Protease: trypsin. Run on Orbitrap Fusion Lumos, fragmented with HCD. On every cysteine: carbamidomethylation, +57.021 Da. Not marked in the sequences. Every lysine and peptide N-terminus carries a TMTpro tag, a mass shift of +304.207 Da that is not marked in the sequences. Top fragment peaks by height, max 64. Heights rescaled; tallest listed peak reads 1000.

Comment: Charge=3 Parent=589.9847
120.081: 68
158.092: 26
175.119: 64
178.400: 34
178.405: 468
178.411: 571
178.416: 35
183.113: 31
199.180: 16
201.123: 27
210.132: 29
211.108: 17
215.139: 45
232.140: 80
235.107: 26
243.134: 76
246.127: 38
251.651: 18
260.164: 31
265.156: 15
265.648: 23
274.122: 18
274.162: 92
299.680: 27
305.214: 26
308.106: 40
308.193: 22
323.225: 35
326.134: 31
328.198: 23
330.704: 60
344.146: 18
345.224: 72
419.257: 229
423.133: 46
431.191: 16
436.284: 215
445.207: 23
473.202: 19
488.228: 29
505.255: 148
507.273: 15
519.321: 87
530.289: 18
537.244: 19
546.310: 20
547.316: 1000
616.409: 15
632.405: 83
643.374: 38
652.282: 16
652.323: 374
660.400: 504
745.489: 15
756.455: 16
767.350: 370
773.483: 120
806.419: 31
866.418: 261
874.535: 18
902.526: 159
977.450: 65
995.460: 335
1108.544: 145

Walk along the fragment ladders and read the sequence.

Precursor m/z = 589.9847, charge = 3+, neutral mass = 1766.932 Da.

y series, reading in from the C-terminus, initial value water plus a proton (19.018):
y1 175.119: +156.101 = R
y2 232.140: +57.021 = G
y3 345.224: +113.084 = L/I
y4 505.255: +160.031 = C(+57.02)
y5 652.323: +147.068 = F
y6 767.350: +115.027 = D
y7 866.418: +99.068 = V
y8 995.460: +129.042 = E
y9 1108.544: +113.084 = L/I
Delta (MH+ - last y): 659.40 = an unresolved gap

The b-ion series, read from the N-terminus, with a start of 1.007 (one proton):
b1 419.257: +418.250 = N with the terminal +304.21
b2 547.316: +128.059 = Q
b3 660.400: +113.084 = L/I
b4 773.483: +113.083 = L/I
b5 902.526: +129.043 = E

Match = NQLLEVDFCIGR, mass (calc.) = 1766.931 Da. The mass differences alone cannot distinguish L from I.

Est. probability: 0.99
Fragment matches: 120.081: immonium F | 158.092: y1-NH3 | 175.119: y1 | 215.139: int(LE-CO) | 232.140: y2 | 243.134: int(LE) | 246.127: int(CI-CO) | 274.122: int(CI) | 305.214: whole tag | 308.106: int(FC) | 326.134: int(EVD-H2O) | 328.198: y3-NH3 | 344.146: int(EVD) | 345.224: y3 | 419.257: b1 | 423.133: int(DFC) | 488.228: y4-NH3 | 505.255: y4 | 519.321: a2 | 530.289: b2-NH3 | 547.316: b2 | 632.405: a3 | 643.374: b3-NH3 | 652.323: y5 | 660.400: b3 | 745.489: a4 | 756.455: b4-NH3 | 767.350: y6 | 773.483: b4 | 866.418: y7 | 874.535: a5 | 902.526: b5 | 977.450: y8-H2O | 995.460: y8 | 1108.544: y9